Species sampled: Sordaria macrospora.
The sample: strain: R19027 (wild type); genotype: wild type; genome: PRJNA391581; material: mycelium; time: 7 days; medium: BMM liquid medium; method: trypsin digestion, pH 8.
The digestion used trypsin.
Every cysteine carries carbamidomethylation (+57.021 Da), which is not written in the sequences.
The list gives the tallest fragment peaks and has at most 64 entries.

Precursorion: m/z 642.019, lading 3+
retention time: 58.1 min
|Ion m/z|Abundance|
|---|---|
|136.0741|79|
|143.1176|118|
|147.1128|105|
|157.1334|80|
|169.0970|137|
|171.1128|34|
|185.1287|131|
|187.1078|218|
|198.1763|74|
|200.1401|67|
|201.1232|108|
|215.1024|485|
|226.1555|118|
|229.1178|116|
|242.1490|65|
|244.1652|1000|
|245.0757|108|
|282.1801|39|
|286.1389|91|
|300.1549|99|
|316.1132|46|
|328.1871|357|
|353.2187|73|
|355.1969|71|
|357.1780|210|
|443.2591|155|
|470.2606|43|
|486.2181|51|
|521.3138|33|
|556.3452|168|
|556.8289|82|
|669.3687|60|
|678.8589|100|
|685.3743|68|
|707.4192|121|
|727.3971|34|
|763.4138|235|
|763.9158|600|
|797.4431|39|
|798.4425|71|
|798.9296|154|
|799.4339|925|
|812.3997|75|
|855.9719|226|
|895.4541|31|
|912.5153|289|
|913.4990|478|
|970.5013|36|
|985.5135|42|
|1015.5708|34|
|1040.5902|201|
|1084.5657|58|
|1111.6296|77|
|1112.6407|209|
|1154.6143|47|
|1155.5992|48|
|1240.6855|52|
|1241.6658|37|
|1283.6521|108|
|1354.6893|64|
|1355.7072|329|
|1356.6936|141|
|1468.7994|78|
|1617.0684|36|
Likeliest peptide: VDLAGIDEAKINEIAQPK (0.99)
Mods: none; Elemental formula: C84H142N22O29; Calculated monoisotopic mass: 1923.0313 Da; Explained intensity: 63%; Cleavages seen: 13 of 17; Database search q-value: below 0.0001; Stretches of unproven order: V1-D2, A9-K10, N12-E13, A15-Q16
Fragment ions: y_1 = 147.1128 | y_2 = 244.1652 | y_4 = 443.2591 | y_5 = 556.3452 | y_7 = 799.4339 | y_8 = 912.5153 | y_10 = 1111.6296 | y_11 = 1240.6855 | y_12 = 1355.7072 | y_13 = 1468.7994 | y_14++ = 763.4138 | y_15++ = 798.9296 | b_2 = 215.1024 | b_3 = 328.1871 | y_2-H2O = 226.1555 | y_3-NH3 = 355.1969 | a_2 = 187.1078 | internal-GI-CO = 143.1176 | internal-LA-CO = 157.1334 | internal-GI = 171.1128 | internal-LA = 185.1287 | internal-AK = 200.1401 | internal-DL-CO = 201.1232 | internal-DL = 229.1178 | internal-LAG = 242.1490 | internal-DE = 245.0757 | internal-GID = 286.1389 | internal-DLA = 300.1549 | internal-DEA = 316.1132 | internal-INE = 357.1780 | internal-INEI = 470.2606